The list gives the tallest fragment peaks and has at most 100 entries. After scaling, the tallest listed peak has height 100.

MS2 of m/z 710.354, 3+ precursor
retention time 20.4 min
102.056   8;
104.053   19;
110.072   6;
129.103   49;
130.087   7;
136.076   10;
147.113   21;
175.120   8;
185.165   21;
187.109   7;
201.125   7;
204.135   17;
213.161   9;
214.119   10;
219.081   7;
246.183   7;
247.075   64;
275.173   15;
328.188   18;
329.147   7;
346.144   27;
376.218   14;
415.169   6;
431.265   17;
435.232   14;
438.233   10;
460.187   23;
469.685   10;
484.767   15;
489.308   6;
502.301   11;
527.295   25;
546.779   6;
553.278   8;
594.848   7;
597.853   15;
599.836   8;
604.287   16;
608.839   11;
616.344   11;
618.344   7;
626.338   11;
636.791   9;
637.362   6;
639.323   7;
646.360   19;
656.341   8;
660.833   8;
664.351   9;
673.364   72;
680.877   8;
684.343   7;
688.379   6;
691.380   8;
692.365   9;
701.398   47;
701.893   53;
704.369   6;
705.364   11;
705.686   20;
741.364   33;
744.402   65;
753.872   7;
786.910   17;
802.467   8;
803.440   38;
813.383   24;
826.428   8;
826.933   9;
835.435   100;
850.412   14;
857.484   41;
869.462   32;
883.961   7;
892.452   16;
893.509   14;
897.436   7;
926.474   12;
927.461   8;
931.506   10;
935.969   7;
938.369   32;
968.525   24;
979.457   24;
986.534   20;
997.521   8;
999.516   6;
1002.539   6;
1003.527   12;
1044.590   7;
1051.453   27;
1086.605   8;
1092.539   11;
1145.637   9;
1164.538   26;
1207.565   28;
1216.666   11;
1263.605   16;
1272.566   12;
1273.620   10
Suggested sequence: MDVNPPDKM[Oxidation]VELAGNAGQVK (very strong)
Modifications: oxidation on M9
Molecular formula: C89H149N25O31S2
Matched intensity: 45%
Measured neutral mass: 2128.040 Da
Stretches of unproven order: P6-D7, K8-V10, G17-Q18
Peak labels: [(102.056, "imm(E)"), (104.053, "imm(M)"), (129.103, "y1-H2O"), (130.087, "y1-NH3"), (147.113, "y1"), (219.081, "a2"), (246.183, "y2"), (247.075, "b2"), (329.147, "DVN internal"), (346.144, "b3"), (431.265, "y4"), (438.233, "PPDK internal"), (460.187, "b4"), (484.767, "y10-H2O^2"), (502.301, "y5"), (616.344, "y6"), (636.791, "b11^2"), (656.341, "y7-NH3"), (673.364, "y7"), (680.877, "y13^2"), (684.343, "PPDKM[Oxidation]V internal"), (744.402, "y8"), (786.910, "y15^2"), (803.440, "y16-CH4SO^2"), (826.428, "y16-H2O^2"), (826.933, "y16-NH3^2"), (835.435, "y16^2"), (857.484, "y9"), (892.452, "y17^2"), (968.525, "y10-H2O"), (986.534, "y10"), (999.516, "y19^2"), (1272.566, "b11")]

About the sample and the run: Species listed for the study: Nitratidesulfovibrio vulgaris str. Hildenborough and Methanococcus maripaludis S2. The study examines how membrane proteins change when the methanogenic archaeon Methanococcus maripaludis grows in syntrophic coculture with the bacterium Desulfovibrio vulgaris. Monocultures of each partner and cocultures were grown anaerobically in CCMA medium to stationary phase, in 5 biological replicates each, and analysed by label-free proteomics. Sample conditions: treatment: monoculture; material: whole cells; medium: CCMA medium, anaerobic, 37 °C; time: stationary phase. The peptides result from digestion with trypsin. Fragmentation by HCD; spectra measured on Orbitrap Exploris 480.